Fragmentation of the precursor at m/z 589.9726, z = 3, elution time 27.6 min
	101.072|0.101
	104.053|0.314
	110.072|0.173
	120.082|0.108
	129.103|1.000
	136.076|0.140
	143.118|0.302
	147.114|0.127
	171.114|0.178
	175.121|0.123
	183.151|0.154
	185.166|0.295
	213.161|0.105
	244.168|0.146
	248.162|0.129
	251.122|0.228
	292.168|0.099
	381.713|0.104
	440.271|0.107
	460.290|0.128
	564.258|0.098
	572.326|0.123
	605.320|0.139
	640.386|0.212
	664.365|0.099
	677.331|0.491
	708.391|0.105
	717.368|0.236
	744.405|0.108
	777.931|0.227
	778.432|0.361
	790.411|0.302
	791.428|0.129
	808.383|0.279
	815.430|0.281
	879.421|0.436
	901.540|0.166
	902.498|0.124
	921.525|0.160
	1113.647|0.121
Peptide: GFKSEQIVAMLRQM[+15.9949]N (prob. 0.85) or something unlisted (prob. 0.15)
Cleavages seen: 5 of 14
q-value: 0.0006
Protein match: Dihydroprymidine dehydrogenase domain II, 4Fe-4S cluster (DEACI_4127, A0A8S0WRH5)
Protein's organism: Acididesulfobacillus acetoxydans
Order not fixed by the main ion series: G1-Q6, M10-L11, R12-N15
Annotated peaks: 677.331 is b6, 879.421 is y7, 104.053 is imm(M), 790.411 is b7, 808.383 is y6, 120.082 is imm(F), 101.072 is imm(Q), 564.258 is y4

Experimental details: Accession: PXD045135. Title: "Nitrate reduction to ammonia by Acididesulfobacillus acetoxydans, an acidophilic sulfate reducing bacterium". The biological material was derived from Acididesulfobacillus acetoxydans. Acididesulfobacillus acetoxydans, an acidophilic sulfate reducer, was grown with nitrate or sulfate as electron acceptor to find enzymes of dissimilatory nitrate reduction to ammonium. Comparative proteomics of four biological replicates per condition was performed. Experimental condition: strain: DSM 29876; material: cells; medium: anoxic basal medium with glycerol and yeast extract; time: mid-exponential phase; treatment: sulfate as electron acceptor (20 mM sulfate). The peptides come from proteins digested with trypsin. Instrument: Orbitrap Exploris 480, HCD.